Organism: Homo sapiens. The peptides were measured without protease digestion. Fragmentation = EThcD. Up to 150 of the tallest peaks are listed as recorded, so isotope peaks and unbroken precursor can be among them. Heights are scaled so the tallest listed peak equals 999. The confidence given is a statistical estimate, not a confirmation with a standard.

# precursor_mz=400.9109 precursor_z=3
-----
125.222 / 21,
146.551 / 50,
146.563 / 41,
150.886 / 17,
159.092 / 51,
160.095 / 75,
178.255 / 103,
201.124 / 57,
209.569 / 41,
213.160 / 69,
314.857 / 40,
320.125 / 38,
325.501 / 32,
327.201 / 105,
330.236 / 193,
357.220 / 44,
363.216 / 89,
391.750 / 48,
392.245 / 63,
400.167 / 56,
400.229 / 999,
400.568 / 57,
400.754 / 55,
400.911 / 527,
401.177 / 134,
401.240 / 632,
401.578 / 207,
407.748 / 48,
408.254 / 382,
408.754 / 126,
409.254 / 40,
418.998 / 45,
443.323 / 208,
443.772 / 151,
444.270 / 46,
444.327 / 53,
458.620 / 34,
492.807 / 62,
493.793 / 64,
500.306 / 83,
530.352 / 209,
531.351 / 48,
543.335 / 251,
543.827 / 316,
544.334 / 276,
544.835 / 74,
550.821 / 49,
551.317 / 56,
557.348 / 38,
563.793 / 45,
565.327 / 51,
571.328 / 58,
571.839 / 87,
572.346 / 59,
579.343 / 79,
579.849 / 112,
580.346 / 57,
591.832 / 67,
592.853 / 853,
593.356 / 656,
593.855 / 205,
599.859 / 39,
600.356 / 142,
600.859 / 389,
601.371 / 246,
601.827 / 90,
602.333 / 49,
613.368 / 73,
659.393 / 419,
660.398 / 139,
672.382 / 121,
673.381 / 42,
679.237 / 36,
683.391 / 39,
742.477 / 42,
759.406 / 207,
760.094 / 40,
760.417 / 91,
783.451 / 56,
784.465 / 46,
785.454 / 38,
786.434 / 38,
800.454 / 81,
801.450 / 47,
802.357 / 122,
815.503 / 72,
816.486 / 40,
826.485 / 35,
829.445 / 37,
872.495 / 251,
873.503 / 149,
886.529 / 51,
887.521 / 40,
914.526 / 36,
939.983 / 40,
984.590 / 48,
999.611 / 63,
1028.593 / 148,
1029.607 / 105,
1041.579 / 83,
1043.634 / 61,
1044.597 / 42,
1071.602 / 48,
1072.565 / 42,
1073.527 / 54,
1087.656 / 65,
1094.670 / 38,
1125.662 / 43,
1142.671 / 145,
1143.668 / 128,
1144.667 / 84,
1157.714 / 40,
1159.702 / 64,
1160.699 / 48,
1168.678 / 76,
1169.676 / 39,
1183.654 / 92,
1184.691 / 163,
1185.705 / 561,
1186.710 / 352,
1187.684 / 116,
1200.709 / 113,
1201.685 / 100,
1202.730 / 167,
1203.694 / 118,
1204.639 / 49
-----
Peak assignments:
* 1044.60 = y9
* 543.34 = z5
* 672.38 = z6
* 759.41 = z7
* 872.50 = z8
* 1028.59 = z9
* 330.24 = c2
* 443.32 = c3
* 530.35 = c4
* 659.39 = c5
* 815.50 = c6
* 408.25 = c6++
* 886.53 = c7
* 443.77 = c7++
* 999.61 = c8
* 500.31 = c8++
* 543.83 = c9++
* 201.12 = y2-H2O
* 760.42 = z7+H
* 873.50 = z8+H
* 1029.61 = z9+H
* 400.91 = p+++
* 600.86 = p++
* 1200.71 = p
* 408.75 = c6++ M+1
* 409.25 = c6++ M+2
* 444.27 = c7++ M+1
* 444.33 = c3 M+1
* 531.35 = c4 M+1
* 660.40 = c5 M+1
* 673.38 = z6 M+1
What it could be:
1) RRLSERALSL (0.99)
Modified residues: none; Cleavages seen: 9 of 9; Species: Homo sapiens; Precursor neutral mass: 1199.711 Da; Stretches of unproven order: none